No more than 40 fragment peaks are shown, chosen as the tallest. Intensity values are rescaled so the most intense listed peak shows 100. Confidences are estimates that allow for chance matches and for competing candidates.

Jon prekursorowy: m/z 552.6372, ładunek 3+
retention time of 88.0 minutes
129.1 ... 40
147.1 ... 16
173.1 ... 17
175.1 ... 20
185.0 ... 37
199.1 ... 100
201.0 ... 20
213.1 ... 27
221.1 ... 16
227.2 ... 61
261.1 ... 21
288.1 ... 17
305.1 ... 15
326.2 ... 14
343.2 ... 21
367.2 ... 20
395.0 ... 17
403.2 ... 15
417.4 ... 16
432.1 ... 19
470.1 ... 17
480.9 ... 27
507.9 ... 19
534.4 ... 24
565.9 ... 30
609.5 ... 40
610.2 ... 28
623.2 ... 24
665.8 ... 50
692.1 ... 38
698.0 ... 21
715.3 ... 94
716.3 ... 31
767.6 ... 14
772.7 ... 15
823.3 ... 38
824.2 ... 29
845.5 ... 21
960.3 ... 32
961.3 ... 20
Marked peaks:
m/z 175.1: y1 +R
m/z 432.1: y4 +GLS
m/z 692.1: y6 +ME
m/z 823.3: y7 +M
m/z 960.3: y8 +H
m/z 480.9: y8^2
m/z 565.9: y10^2 +GL
m/z 609.5: y11^2 +S
m/z 665.8: y12^2 +L
m/z 715.3: y13^2 +V
m/z 227.2: b2 +LL
m/z 326.2: b3 +V
m/z 417.4: b8^2
m/z 698.0: b13^2
m/z 403.2: y7-18^2
m/z 199.1: a2
m/z 961.3: y8+i
Putative peptide: LLVLSGLHMMEGLSR (99%)
Chemical formula: C72H126N20O20S2
Theoretical neutral mass: 1654.8899 Da
Mass error: -0.1 ppm
Bonds covered: 10 of 14
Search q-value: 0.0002
Source protein: ADP-dependent glucokinase isoform X1 (adpgkl.L, A0A1L8GZX9)
Neutral mass: 1654.890 Da
Order not fixed by the main ion series: G6-L7, M10-E11, G12-L13

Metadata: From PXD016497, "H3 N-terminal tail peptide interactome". organism=Xenopus laevis. Conditions of this sample: material: egg extract; extract: biotinylated H3.3 N-terminal tail peptide pull-down, streptavidin beads. The peptides result from digestion with trypsin. MS instrument: Orbitrap Fusion | fragmentation: HCD. Fragments were measured at unit resolution, so match them within 0.5 m/z.